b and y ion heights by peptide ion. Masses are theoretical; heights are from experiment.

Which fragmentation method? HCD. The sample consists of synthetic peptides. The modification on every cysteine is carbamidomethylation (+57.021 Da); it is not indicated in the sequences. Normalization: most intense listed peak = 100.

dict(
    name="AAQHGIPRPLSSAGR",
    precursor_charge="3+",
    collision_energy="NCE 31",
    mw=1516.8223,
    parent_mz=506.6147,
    mass=[143.08, 175.12, 271.14, 344.19, 408.20, 416.23, 422.24, 465.22, 470.77, 477.24, 527.31, 555.82, 578.30, 624.35, 687.38, 688.38, 723.90],
    height=[7, 3, 3, 1, 5, 3, 1, 4, 36, 4, 9, 100, 5, 78, 10, 20, 2],
    annotation=["b2", "y1", "b3", "y7++", "b4", "b8++", "y8++", "b5", "y9++", "y5", "y10++", "y11++", "b6", "y12++", "y7", "y13++", "y14++"]
)

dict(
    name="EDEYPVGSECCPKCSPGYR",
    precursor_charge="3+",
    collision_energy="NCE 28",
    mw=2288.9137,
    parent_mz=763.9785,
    mass=[245.08, 374.12, 492.26, 537.18, 579.29, 642.77, 707.29, 739.32, 750.81, 779.32, 828.85, 877.38, 958.91, 964.47, 1023.43],
    height=[6, 21, 2, 3, 2, 2, 2, 2, 5, 30, 9, 100, 8, 3, 2],
    annotation=["b2", "b3", "y4", "b4", "y5", "y10++", "y11++", "y6", "y12++", "y13++", "y14++", "y15++", "y16++", "y8", "y17++"]
)

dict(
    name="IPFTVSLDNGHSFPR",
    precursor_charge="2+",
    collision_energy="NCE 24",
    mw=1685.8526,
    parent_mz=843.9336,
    mass=[175.12, 211.14, 272.17, 358.21, 419.24, 459.26, 558.33, 665.33, 738.87, 787.39, 814.40, 929.42, 1042.51, 1044.54, 1129.54, 1228.61, 1329.65, 1415.70, 1476.72],
    height=[43, 26, 31, 12, 11, 27, 25, 18, 13, 100, 30, 30, 10, 9, 86, 29, 26, 11, 32],
    annotation=["y1", "b2", "y2", "b3", "y3", "b4", "b5", "y12++", "y13++", "y14++", "y7", "y8", "y9", "b10", "y10", "y11", "y12", "b13", "y13"]
)

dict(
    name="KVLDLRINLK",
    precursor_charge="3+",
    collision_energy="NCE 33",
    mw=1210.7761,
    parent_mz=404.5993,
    mass=[147.11, 228.17, 260.20, 341.25, 374.24, 378.76, 436.27, 456.28, 476.80, 487.32, 492.81, 542.35, 643.42, 756.51, 871.54, 952.59, 984.62],
    height=[37, 4, 9, 1, 4, 100, 7, 10, 5, 6, 37, 30, 5, 20, 37, 4, 14],
    annotation=["y1", "b2", "y2", "b3", "y3", "y6++", "y7++", "b4", "b8++", "y4", "y8++", "y9++", "y5", "y6", "y7", "b8", "y8"]
)

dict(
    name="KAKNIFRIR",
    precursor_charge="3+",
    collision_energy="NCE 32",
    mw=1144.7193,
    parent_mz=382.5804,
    mass=[175.12, 200.14, 288.20, 352.73, 409.75, 444.30, 473.80, 509.32, 591.37, 704.46, 818.50],
    height=[22, 9, 3, 2, 11, 1, 36, 100, 4, 3, 5],
    annotation=["y1", "b2", "y2", "y5++", "y6++", "y3", "y7++", "y8++", "y4", "y5", "y6"]
)

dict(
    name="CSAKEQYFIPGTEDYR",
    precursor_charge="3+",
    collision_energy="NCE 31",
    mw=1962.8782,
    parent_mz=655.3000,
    mass=[175.12, 248.07, 319.11, 338.18, 419.19, 434.19, 453.21, 507.72, 582.25, 683.30, 704.30, 740.32, 837.37, 867.37, 950.46, 1014.43, 1127.52],
    height=[3, 2, 1, 24, 40, 9, 2, 6, 2, 4, 5, 14, 100, 18, 4, 19, 7],
    annotation=["y1", "b2", "b3", "y2", "y7++", "b7++", "y3", "b8++", "y4", "y5", "b6", "y6", "y7", "b7", "y8", "b8", "b9"]
)